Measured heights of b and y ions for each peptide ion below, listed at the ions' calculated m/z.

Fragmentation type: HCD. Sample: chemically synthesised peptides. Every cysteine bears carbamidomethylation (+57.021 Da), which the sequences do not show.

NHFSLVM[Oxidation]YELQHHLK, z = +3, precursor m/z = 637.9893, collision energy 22
Mz:252.109, y:36, ann:b2
Mz:399.178, y:7, ann:b3
Mz:423.202, y:14, ann:b7++
Mz:534.315, y:7, ann:y4
Mz:607.803, y:7, ann:y9++
Mz:662.373, y:7, ann:y5
Mz:698.362, y:7, ann:b6
Mz:757.395, y:29, ann:y12++
Mz:775.457, y:7, ann:y6
Mz:826.886, y:7, ann:b13++
Mz:830.929, y:100, ann:y13++
Mz:845.397, y:7, ann:b7
Mz:883.428, y:7, ann:b14++
Mz:1067.563, y:7, ann:y8

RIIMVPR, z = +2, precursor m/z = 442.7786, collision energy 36
Mz:175.119, y:100, ann:y1
Mz:270.192, y:9, ann:b2
Mz:272.172, y:38, ann:y2
Mz:371.240, y:11, ann:y3
Mz:383.277, y:31, ann:b3
Mz:502.281, y:34, ann:y4
Mz:514.317, y:76, ann:b4
Mz:613.385, y:56, ann:b5
Mz:615.365, y:84, ann:y5
Mz:710.438, y:7, ann:b6
Mz:728.449, y:78, ann:y6

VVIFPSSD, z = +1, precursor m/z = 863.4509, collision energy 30
Mz:199.144, y:46, ann:b2
Mz:221.077, y:6, ann:y2
Mz:308.109, y:10, ann:y3
Mz:312.228, y:46, ann:b3
Mz:405.162, y:100, ann:y4
Mz:459.297, y:4, ann:b4
Mz:552.230, y:31, ann:y5

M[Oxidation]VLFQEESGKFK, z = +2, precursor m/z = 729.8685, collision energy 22
Mz:147.113, y:12, ann:y1
Mz:247.111, y:68, ann:b2
Mz:294.181, y:24, ann:y2
Mz:360.195, y:89, ann:b3
Mz:422.276, y:3, ann:y3
Mz:507.264, y:17, ann:b4
Mz:550.275, y:8, ann:y9++
Mz:566.330, y:14, ann:y5
Mz:606.817, y:47, ann:y10++
Mz:635.322, y:10, ann:b5
Mz:656.351, y:3, ann:y11++
Mz:656.816, y:2, ann:b11++
Mz:695.372, y:16, ann:y6
Mz:764.365, y:9, ann:b6
Mz:824.415, y:31, ann:y7
Mz:893.407, y:7, ann:b7
Mz:952.473, y:48, ann:y8
Mz:980.439, y:2, ann:b8
Mz:1099.542, y:100, ann:y9
Mz:1165.556, y:7, ann:b10
Mz:1212.626, y:77, ann:y10
Mz:1311.694, y:2, ann:y11
Mz:1312.624, y:11, ann:b11

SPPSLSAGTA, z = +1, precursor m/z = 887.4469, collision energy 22
Mz:185.092, y:8, ann:b2
Mz:282.145, y:5, ann:b3
Mz:369.177, y:5, ann:b4
Mz:406.193, y:4, ann:y5
Mz:482.261, y:49, ann:b5
Mz:519.277, y:11, ann:y6
Mz:569.293, y:49, ann:b6
Mz:640.330, y:89, ann:b7
Mz:697.352, y:47, ann:b8
Mz:703.362, y:51, ann:y8
Mz:798.399, y:100, ann:b9
Mz:800.415, y:20, ann:y9

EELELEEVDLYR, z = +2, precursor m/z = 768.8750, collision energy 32
Mz:175.119, y:17, ann:y1
Mz:259.092, y:68, ann:b2
Mz:338.182, y:12, ann:y2
Mz:372.177, y:23, ann:b3
Mz:451.266, y:35, ann:y3
Mz:501.219, y:12, ann:b4
Mz:566.293, y:29, ann:y4
Mz:614.303, y:3, ann:b5
Mz:665.362, y:31, ann:y5
Mz:743.346, y:1, ann:b6
Mz:794.404, y:60, ann:y6
Mz:923.447, y:100, ann:y7
Mz:1036.531, y:97, ann:y8
Mz:1165.573, y:55, ann:y9
Mz:1278.658, y:29, ann:y10

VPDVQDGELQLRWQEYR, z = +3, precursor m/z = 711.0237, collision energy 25
Mz:312.155, y:8, ann:b3
Mz:338.182, y:8, ann:y2
Mz:411.224, y:8, ann:b4
Mz:654.309, y:8, ann:b6
Mz:710.870, y:100, ann:y10++
Mz:739.381, y:25, ann:y11++
Mz:796.894, y:25, ann:y12++
Mz:860.924, y:42, ann:y13++
Mz:897.444, y:17, ann:b15++
Mz:910.458, y:17, ann:y14++
Mz:967.971, y:58, ann:y15++
Mz:1016.498, y:25, ann:y16++

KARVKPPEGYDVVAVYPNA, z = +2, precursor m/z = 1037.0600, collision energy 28
Mz:204.098, y:4, ann:y2
Mz:301.151, y:65, ann:y3
Mz:356.240, y:1, ann:b3
Mz:455.309, y:3, ann:b4
Mz:464.214, y:32, ann:y4
Mz:583.404, y:16, ann:b5
Mz:621.336, y:4, ann:b11++
Mz:634.320, y:3, ann:y6
Mz:670.870, y:9, ann:b12++
Mz:720.404, y:16, ann:b13++
Mz:755.922, y:47, ann:b14++
Mz:805.457, y:81, ann:b15++
Mz:886.988, y:100, ann:b16++
Mz:906.552, y:4, ann:b8
Mz:935.515, y:6, ann:b17++
Mz:992.536, y:6, ann:b18++
Mz:1241.664, y:4, ann:b11
Mz:1439.801, y:1, ann:b13
Mz:1609.906, y:3, ann:b15